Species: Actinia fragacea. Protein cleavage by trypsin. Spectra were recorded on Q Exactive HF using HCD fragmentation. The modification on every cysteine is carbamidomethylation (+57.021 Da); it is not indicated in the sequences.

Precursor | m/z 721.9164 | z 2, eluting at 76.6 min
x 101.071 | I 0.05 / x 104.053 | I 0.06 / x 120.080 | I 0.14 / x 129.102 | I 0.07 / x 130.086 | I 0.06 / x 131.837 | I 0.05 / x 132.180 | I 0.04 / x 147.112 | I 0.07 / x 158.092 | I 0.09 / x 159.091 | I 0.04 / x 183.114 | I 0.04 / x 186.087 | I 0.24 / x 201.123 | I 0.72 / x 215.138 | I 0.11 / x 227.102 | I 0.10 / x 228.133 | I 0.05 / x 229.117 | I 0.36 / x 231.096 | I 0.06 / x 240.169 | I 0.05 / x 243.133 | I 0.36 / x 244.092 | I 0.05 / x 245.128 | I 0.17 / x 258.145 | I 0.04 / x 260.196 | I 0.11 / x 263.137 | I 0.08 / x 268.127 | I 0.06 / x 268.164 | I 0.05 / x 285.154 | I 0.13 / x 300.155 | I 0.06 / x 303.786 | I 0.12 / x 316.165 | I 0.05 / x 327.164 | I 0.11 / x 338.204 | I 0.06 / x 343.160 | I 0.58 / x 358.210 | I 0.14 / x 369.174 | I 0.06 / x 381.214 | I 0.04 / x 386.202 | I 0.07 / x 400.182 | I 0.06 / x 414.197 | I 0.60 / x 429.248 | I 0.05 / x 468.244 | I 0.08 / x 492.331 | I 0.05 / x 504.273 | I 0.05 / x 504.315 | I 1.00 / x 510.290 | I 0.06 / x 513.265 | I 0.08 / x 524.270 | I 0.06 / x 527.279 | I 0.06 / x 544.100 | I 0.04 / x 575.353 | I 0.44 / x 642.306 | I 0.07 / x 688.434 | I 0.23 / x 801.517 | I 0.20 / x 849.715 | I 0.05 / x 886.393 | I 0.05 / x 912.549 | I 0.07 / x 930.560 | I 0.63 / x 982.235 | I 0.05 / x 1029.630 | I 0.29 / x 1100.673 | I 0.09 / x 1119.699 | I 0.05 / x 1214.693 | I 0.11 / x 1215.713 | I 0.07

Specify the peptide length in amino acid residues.
Number of residues: 13.

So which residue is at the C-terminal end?
Lysine (K).

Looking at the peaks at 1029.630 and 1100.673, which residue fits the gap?
The peaks are 71.043 apart, matching alanine (A) with residue mass 71.037.

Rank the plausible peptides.
1. DINAVEILAPFLK [0.99]

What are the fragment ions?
{"504.32": "y4", "201.12": "a2", "930.56": "y8", "414.20": "b4", "343.16": "b3", "575.35": "y5", "243.13": "EI internal", "229.12": "b2", "1029.63": "y9", "186.09": "NA internal", "688.43": "y6", "801.52": "y7", "245.13": "PF internal", "358.21": "PFL internal", "120.08": "imm(F)", "285.15": "NAV internal", "215.14": "EI-CO internal", "260.20": "y2", "158.09": "NA-CO internal", "1100.67": "y10", "513.27": "b5", "147.11": "y1", "912.55": "y8-H2O", "642.31": "b6", "386.20": "a4", "129.10": "y1-H2O", "300.16": "AVE internal", "130.09": "y1-NH3", "429.25": "LAPF internal", "228.13": "IN internal", "316.17": "APF internal"}

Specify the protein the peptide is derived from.
Uncharacterized protein LOC116308282 isoform X1 (LOC116308282, A0A6P8J9W9, Actinia tenebrosa), residues 613 to 625.

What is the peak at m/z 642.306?
m/z 642.306 is identified as b6, representing the first 6 residues (DINAVE), charge 1+.

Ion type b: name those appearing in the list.
b2, b3, b4, b5 and b6.